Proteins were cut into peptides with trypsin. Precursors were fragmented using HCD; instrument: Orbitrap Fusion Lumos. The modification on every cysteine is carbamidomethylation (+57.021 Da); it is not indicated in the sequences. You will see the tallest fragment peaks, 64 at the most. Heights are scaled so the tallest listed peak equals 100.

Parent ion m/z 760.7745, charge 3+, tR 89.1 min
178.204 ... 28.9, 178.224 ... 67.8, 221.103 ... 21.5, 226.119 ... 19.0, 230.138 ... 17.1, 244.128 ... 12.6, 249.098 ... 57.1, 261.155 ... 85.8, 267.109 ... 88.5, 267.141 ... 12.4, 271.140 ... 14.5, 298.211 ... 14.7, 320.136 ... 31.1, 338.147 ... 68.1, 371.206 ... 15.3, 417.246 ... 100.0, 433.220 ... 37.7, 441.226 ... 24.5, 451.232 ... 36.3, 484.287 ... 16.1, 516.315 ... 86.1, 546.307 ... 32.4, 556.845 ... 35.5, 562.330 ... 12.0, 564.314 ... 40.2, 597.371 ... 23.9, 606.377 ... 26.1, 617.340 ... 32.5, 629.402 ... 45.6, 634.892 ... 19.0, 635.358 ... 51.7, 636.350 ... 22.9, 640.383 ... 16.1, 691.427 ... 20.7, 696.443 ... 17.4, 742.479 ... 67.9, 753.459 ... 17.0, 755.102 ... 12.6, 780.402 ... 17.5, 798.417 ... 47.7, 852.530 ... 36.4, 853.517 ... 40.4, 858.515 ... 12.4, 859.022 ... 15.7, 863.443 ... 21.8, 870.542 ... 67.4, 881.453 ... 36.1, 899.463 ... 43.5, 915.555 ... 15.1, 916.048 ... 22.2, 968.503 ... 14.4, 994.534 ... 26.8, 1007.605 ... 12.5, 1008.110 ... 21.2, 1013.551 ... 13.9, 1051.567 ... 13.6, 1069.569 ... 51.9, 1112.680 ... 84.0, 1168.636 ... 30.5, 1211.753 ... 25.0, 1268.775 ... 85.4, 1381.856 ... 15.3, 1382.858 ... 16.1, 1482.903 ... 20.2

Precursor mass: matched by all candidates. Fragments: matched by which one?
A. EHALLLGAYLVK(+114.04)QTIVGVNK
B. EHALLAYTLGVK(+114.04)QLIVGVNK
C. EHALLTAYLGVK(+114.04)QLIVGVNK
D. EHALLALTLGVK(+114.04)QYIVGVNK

B = EHALLAYTLGVK(+114.04)QLIVGVNK. Ion matches (b and y): 13 for A, 27 for B, 24 for C and 12 for D.

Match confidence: 99%
Assigned peaks: 226.119 is b4 2+ | 244.128 is y2-NH3 | 249.098 is b2-H2O | 261.155 is y2 | 267.109 is b2 | 271.140 is int. GVN | 298.211 is int. ALL | 320.136 is b3-H2O | 338.147 is b3 | 371.206 is int. K(+114.04)Q | 417.246 is y4 | 433.220 is b4-H2O | 441.226 is b8-H2O 2+ | 451.232 is b4 | 484.287 is int. K(+114.04)QL | 516.315 is y5 | 546.307 is b5-H2O | 556.845 is y9 2+ | 564.314 is b5 | 597.371 is int. K(+114.04)QLI | 606.377 is y10 2+ | 617.340 is b6-H2O | 629.402 is y6 | 634.892 is y11 2+ | 635.358 is b6 | 691.427 is y12 2+ | 742.479 is y7 | 755.102 is prec-NH3 3+ | 780.402 is b7-H2O | 798.417 is b7 | 853.517 is y8-NH3 | 870.542 is y8 | 881.453 is b8-H2O | 899.463 is b8 | 915.555 is y16 2+ | 994.534 is b9-H2O | 1007.605 is y18 2+ | 1008.110 is y18 2+ iso1 | 1051.567 is b10-H2O | 1069.569 is b10 | 1112.680 is y9 | 1168.636 is b11 | 1211.753 is y10 | 1268.775 is y11 | 1381.856 is y12 | 1382.858 is y12 iso1 | 1482.903 is y13